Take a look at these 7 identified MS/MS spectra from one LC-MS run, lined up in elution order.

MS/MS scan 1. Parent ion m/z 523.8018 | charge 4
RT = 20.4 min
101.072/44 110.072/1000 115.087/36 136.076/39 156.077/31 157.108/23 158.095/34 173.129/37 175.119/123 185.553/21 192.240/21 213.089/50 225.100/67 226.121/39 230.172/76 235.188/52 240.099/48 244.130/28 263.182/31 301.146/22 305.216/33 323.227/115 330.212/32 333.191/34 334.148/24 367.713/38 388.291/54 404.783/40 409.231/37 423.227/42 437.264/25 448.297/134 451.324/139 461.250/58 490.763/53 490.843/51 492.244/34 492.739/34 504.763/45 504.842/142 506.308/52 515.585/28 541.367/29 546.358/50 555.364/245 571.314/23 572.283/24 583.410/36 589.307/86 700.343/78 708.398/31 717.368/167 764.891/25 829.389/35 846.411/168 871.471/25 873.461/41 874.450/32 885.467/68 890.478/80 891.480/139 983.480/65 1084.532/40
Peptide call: (+304.21)-K(+304.21)ASLTHEQQQSAR
Posterior probability: 0.99
Modified residues: a TMTpro tag on the N-terminus and a TMTpro tag on K1
Intensity explained: 58%
Source protein: MICOS complex subunit Mic25 (Chchd6, Q91VN4)
Annotation: imm Q = 101.072, imm H = 110.072, y1-H2O = 157.108, y1-NH3 = 158.095, y1 = 175.119, tag ion = 305.216, y3 = 333.191, b2++ = 404.783, b3++ = 448.297, y4 = 461.250, y8++ = 492.244, b4++ = 504.842, b5-H2O++ = 546.358, b5++ = 555.364, y5-NH3 = 572.283, y5 = 589.307, y6-NH3 = 700.343, y6 = 717.368, y7-NH3 = 829.389, y7 = 846.411, y8 = 983.480, y9 = 1084.532

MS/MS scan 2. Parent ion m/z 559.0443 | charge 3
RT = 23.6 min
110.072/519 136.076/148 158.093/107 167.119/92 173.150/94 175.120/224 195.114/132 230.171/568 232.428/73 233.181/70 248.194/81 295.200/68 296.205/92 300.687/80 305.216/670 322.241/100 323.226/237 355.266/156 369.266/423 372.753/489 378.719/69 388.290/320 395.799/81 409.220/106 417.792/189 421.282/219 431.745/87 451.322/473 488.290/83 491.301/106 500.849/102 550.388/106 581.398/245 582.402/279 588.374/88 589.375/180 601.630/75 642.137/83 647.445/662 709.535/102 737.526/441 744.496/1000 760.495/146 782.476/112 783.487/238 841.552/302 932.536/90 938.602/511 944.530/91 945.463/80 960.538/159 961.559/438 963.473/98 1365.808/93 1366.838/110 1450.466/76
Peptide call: (+304.21)-K(+304.21)PPPPVK(+304.21)
Posterior probability: 0.99
Modified residues: a TMTpro tag on the N-terminus, a TMTpro tag on K1 and a TMTpro tag on K7
Intensity explained: 49%
Source protein: Protein PRRC2A (Prrc2a, Q7TSC1)
Annotation: int. PP-CO = 167.119, int. PP = 195.114, tag ion = 305.216, b1++ = 369.266, y4++ = 372.753, b2++ = 417.792, y5++ = 421.282, y1 = 451.322, int. PPPPV = 488.290, y2 = 550.388, y3 = 647.445, a1 = 709.535, b1 = 737.526, y4 = 744.496, y5 = 841.552, y6 = 938.602

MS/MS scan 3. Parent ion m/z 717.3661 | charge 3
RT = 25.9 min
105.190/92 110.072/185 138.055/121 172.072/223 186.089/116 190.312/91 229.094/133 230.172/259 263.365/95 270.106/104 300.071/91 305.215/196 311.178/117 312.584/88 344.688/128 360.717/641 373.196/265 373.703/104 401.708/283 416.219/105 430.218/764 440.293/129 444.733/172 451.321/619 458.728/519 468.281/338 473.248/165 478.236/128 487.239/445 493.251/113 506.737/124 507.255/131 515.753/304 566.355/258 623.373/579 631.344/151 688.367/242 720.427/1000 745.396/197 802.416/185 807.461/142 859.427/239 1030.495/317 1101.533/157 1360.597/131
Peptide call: (+304.21)-YYGGGGGGGAAGGGSPGDK(+304.21)
Posterior probability: 0.99
Modified residues: a TMTpro tag on the N-terminus and a TMTpro tag on K19
Intensity explained: 55%
Source protein: Brain-enriched guanylate kinase-associated protein (Begain, Q68EF6)
Annotation: int. GGG = 172.072, int. GGA = 186.089, int. GGGG = 229.094, tag ion = 305.215, y4++ = 360.717, a1 = 440.293, y1 = 451.321, b1 = 468.281, y17+++ = 507.255, y2 = 566.355, y3 = 623.373, b2 = 631.344, b3 = 688.367, y4 = 720.427, b4 = 745.396, b5 = 802.416, y5 = 807.461, b6 = 859.427, b9 = 1030.495, b10 = 1101.533

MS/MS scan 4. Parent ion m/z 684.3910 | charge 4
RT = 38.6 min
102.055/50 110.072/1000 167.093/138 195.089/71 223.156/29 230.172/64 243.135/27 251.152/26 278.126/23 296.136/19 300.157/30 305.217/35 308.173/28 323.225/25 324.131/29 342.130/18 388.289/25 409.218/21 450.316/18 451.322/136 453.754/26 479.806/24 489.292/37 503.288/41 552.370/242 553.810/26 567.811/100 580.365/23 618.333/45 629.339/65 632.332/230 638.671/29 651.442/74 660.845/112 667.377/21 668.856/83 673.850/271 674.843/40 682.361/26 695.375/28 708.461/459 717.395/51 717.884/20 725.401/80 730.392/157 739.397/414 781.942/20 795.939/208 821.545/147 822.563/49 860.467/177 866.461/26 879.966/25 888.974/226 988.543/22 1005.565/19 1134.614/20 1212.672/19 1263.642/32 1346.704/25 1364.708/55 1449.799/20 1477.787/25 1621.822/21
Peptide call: (+304.21)-RTGETGVEETILEGHLGVTK(+304.21)
Posterior probability: 0.99
Modified residues: a TMTpro tag on the N-terminus and a TMTpro tag on K20
Intensity explained: 82%
Source protein: Ubiquitin carboxyl-terminal hydrolase 9X (Usp9x, P70398)
Annotation: imm E = 102.055, imm H = 110.072, int. GH-CO = 167.093, int. GH = 195.089, int. HL-CO = 223.156, int. LE = 243.135, int. HL = 251.152, int. LEG = 300.157, tag ion = 305.217, int. GHL = 308.173, int. EGH = 324.131, y1 = 451.322, b6++ = 453.754, y6++ = 479.806, b7++ = 503.288, y2 = 552.370, b8++ = 567.811, b9++ = 632.332, b15+++ = 638.671, y3 = 651.442, b10-H2O++ = 673.850, b17+++ = 695.375, y4 = 708.461, b11-H2O++ = 730.392, b11++ = 739.397, b12++ = 795.939, y5 = 821.545, b13++ = 860.467, b14-H2O++ = 879.966, b14++ = 888.974, b7-NH3 = 988.543, b7 = 1005.565, b8 = 1134.614, b10-H2O = 1346.704, b10 = 1364.708, a11 = 1449.799, b11 = 1477.787

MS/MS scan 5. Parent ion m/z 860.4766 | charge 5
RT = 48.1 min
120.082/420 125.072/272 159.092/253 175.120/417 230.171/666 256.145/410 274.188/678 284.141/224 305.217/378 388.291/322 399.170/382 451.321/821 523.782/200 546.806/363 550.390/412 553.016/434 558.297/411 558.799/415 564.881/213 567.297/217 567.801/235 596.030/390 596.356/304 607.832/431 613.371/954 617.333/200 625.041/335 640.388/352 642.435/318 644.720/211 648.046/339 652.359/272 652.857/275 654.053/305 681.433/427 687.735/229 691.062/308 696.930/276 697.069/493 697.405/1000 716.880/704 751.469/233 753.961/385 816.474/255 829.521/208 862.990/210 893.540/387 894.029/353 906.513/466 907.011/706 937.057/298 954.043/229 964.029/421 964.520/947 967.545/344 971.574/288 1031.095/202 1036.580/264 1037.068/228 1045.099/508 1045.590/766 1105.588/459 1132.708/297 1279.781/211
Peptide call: (+304.21)-K(+304.21)K(+304.21)NPFEESSEPWDSSMNLFSK(+304.21)PIEVR
Posterior probability: 0.99
Modified residues: a TMTpro tag on the N-terminus, a TMTpro tag on K1, a TMTpro tag on K2 and a TMTpro tag on K21
Intensity explained: 49%
Source protein: Rab11 family-interacting protein 2 (Rab11fip2, G3XA57)
Annotation: imm F = 120.082, imm W = 159.092, y1 = 175.120, y2 = 274.188, tag ion = 305.217, int. PWD = 399.170, b6+++ = 553.016, b7+++ = 596.030, y5 = 613.371, b8+++ = 625.041, y8++ = 640.388, b3++ = 642.435, b9+++ = 654.053, y9++ = 696.930, b10+++ = 697.069, b10+++ isotope = 697.405, y10++ = 753.961, y12++ = 862.990, b7++ = 893.540, y13++ = 906.513, y13++ isotope = 907.011, b8++ = 937.057, y14++ = 964.029, b9-H2O++ = 971.574, b10-NH3++ = 1036.580, b10++ = 1045.099, y16++ = 1105.588, y7 = 1132.708, y8 = 1279.781

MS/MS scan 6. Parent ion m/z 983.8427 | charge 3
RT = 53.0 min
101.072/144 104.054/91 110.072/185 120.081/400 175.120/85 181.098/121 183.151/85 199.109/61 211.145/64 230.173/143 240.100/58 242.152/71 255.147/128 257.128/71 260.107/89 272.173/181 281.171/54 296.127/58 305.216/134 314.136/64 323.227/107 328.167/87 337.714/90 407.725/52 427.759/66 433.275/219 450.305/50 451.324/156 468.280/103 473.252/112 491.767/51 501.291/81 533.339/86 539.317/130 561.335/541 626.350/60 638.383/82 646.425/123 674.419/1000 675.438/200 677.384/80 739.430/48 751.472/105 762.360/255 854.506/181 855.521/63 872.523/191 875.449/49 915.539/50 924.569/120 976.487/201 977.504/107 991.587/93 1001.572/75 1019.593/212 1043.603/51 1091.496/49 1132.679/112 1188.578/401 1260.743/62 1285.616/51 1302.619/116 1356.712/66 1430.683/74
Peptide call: (+304.21)-QQLPTFLQQMQNPDTLSAMSNPR
Posterior probability: 0.99
Modified residues: a TMTpro tag on the N-terminus
Intensity explained: 69%
Source protein: Ubiquilin-1 (Ubqln1, Q8R317)
Annotation: imm Q = 101.072, imm M = 104.054, imm F = 120.081, y1 = 175.120, int. PT-H2O = 181.098, int. LP-CO = 183.151, int. PT = 199.109, int. LP = 211.145, int. QL = 242.152, y2-NH3 = 255.147, int. QQ = 257.128, int. QM = 260.107, y2 = 272.173, int. PDT-H2O = 296.127, tag ion = 305.216, int. PDT = 314.136, b1 = 433.275, y4 = 473.252, a2 = 533.339, b2 = 561.335, a3 = 646.425, b3 = 674.419, y7 = 762.360, b5-H2O = 854.506, b5 = 872.523, y8 = 875.449, y9 = 976.487, b6-H2O = 1001.572, b6 = 1019.593, b7 = 1132.679, y11 = 1188.578, b8 = 1260.743, y12 = 1302.619, y13 = 1430.683

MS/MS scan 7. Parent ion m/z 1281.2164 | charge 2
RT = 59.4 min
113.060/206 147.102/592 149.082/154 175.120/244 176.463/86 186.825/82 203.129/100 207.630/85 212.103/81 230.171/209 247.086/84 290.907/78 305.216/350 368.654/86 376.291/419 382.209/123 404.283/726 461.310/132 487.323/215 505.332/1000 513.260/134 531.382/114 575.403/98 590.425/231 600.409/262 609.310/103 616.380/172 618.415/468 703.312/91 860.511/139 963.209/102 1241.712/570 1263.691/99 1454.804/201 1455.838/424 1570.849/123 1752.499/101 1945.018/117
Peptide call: (+304.21)-VTLPNYDNVPGNLMLSALGLR
Posterior probability: 0.90
Modified residues: a TMTpro tag on the N-terminus
Intensity explained: 60%
Source protein: CAP-Gly domain-containing linker protein 3 (Clip3, B9EHT4)
Annotation: y1 = 175.120, int. PN = 212.103, tag ion = 305.216, a1 = 376.291, int. PGNL = 382.209, b1 = 404.283, b2-H2O = 487.323, b2 = 505.332, a3 = 590.425, b3-H2O = 600.409, y6 = 616.380, b3 = 618.415, y8 = 860.511, y12 = 1241.712, y14 = 1454.804

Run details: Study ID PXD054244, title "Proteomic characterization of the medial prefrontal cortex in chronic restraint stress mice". Species: Mus musculus. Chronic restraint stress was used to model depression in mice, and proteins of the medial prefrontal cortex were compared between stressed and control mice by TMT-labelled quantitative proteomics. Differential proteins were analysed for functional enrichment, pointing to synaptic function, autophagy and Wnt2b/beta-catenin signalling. Sample details: material: medial prefrontal cortex. Peptides were produced with trypsin as the protease. The instrument used was Orbitrap Fusion Lumos.